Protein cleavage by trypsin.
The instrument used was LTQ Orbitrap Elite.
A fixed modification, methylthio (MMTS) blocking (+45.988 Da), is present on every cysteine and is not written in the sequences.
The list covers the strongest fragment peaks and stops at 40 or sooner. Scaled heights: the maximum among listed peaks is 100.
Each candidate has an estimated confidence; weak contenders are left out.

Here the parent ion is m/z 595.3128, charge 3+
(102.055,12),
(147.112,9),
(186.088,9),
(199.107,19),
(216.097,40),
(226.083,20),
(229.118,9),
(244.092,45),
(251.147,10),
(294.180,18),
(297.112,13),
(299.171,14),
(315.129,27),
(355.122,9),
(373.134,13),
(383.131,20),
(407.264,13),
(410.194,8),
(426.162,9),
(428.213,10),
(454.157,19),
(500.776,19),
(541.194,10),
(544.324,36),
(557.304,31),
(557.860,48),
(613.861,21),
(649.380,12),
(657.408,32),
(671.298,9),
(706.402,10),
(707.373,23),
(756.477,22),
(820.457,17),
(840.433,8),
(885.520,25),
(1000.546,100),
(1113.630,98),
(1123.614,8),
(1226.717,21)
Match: NEENAIIDEVIHIFK, probability 99%
Mods: none
Elemental formula: C80H126N20O26
Theoretical neutral mass: 1782.9152 Da
Mass error: +0.8 ppm
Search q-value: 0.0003
Order not shown by the fragments: N1-E2
Fragment assignments:
ion	m/z
imm E	102.06
y1	147.11
internal-NA	186.09
a2	216.10
b2-H2O	226.08
internal-ID	229.12
b2	244.09
y2	294.18
internal-NAI	299.17
internal-ENA	315.13
b3-H2O	355.12
b3	373.13
y3	407.26
internal-ENAI	428.21
y8^2	500.78
b5-NH3	541.19
y4	544.32
y10^2	613.86
y11^2	649.38
y5	657.41
b6	671.30
y12^2	706.40
y6	756.48
y7	885.52
y8	1000.55
y9	1113.63
y10	1226.72